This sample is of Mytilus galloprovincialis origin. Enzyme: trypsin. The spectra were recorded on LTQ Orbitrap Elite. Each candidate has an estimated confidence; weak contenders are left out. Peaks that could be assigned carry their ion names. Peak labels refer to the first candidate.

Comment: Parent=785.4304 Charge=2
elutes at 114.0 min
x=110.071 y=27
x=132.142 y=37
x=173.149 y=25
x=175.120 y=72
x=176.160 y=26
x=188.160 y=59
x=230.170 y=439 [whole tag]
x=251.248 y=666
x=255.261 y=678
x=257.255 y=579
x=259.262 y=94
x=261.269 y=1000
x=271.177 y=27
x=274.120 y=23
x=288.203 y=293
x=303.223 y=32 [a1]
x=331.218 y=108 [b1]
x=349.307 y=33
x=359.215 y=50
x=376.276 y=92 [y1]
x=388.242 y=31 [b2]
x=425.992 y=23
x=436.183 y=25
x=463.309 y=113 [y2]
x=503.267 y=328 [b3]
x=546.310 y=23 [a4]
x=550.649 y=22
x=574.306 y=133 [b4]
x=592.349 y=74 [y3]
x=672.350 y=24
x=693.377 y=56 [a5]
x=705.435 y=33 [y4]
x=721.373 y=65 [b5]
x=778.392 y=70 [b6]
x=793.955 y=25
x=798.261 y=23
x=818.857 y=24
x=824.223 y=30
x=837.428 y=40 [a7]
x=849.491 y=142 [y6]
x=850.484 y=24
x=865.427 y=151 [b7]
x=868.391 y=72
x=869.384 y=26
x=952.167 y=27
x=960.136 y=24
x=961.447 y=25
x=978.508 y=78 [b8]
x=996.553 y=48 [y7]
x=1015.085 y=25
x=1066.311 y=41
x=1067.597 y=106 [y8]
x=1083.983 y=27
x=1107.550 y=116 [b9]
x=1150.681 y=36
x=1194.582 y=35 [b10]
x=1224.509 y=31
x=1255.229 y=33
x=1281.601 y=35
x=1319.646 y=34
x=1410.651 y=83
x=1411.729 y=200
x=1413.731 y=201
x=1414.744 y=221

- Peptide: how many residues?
  It has 11 residues.

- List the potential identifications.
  {"[TMT6plex]-TGDAFGSLESK[TMT6plex]": 0.99}

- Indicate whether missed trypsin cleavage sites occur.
  The peptide contains none.

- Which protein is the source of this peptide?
  Uncharacterized protein (MGAL_10B003980, A0A8B6EQN5), residues 136 to 146.

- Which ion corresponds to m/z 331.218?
  The m/z 331.218 peak is b1, meaning the first residue (T), charge 1+.

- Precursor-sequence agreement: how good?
  Calc. m/z 785.4299, error +0.7 ppm.